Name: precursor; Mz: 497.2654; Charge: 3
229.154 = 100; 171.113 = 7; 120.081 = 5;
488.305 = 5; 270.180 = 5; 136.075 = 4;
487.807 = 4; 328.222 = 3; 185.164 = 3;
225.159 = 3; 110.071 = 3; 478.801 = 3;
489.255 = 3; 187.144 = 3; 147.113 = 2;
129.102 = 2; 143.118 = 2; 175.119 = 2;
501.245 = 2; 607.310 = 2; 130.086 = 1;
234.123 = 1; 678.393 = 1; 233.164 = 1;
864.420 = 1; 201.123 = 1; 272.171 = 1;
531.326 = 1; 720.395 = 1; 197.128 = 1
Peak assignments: 175.119: y(1) +R, 864.420: y(8), 501.245: y(9)^2 +H, 185.164: a(2), 110.071: Imm-H, 136.075: Imm-Y
Candidates:
1. LVYLHAALSESMR (0.90)
Mods: none; Mass error: -1.0 ppm; Intensity explained: 8%; Bond coverage: 3 of 12; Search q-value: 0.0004; Observed mass: 1488.774 Da; Order taken from the database: L1-L4, A6-M12

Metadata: Sample source (organism): Arabidopsis thaliana. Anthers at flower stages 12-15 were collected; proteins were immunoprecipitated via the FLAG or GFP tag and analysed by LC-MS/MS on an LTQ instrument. Experimental condition: material: anthers; time: flower stage 12-15; genotype: wild type; extract: anti-FLAG immunoprecipitation. Digest: trypsin. The instrument was LTQ, and the fragmentation method was HCD.